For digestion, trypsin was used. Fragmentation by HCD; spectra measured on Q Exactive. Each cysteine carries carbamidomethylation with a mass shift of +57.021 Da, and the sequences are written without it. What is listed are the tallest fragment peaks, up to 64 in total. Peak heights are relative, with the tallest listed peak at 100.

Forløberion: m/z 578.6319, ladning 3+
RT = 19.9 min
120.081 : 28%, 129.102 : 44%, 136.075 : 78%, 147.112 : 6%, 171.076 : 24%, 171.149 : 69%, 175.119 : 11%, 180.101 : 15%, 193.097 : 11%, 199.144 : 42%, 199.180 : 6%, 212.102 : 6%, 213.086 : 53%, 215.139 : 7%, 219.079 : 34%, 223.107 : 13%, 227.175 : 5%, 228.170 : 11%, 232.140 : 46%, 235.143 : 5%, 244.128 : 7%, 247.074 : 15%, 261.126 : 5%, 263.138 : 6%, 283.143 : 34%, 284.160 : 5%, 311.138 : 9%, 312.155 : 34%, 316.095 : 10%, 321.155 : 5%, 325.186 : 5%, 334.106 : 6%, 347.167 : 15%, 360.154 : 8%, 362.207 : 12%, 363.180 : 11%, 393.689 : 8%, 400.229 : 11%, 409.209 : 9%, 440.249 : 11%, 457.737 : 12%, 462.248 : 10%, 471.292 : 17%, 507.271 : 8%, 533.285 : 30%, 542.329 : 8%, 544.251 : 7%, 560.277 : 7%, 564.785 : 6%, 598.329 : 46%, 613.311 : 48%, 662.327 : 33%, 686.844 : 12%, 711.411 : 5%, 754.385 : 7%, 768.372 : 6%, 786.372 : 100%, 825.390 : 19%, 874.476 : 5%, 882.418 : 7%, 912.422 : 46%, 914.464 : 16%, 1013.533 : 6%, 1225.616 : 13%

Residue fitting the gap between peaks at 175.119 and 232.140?
Gap 57.021: glycine (G), residue mass 57.021.

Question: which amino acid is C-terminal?
It is arginine (R).

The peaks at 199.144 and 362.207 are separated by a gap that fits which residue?
Here the gap is 163.063, a match for tyrosine (Y) with its residue mass of 163.063.

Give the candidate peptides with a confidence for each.
VVYFPDVKPENVN(deam)GR
Confidence: firm

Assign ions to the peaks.
120.081 -> immonium F; 136.075 -> immonium Y; 171.149 -> a2; 175.119 -> y1; 199.144 -> b2; 213.086 -> internal PD; 228.170 -> internal VK; 232.140 -> y2; 235.143 -> internal VY-CO; 263.138 -> internal VY; 283.143 -> internal YF-CO; 311.138 -> internal YF; 312.155 -> internal PDV; 347.167 -> y3; 360.154 -> internal FPD; 362.207 -> b3; 393.689 -> y7^2; 440.249 -> internal PDVK; 457.737 -> y8^2; 507.271 -> y9^2; 560.277 -> y5; 564.785 -> y10^2; 613.311 -> y11^2; 686.844 -> y12^2; 768.372 -> y13^2; 786.372 -> y7; 914.464 -> y8; 1013.533 -> y9; 1225.616 -> y11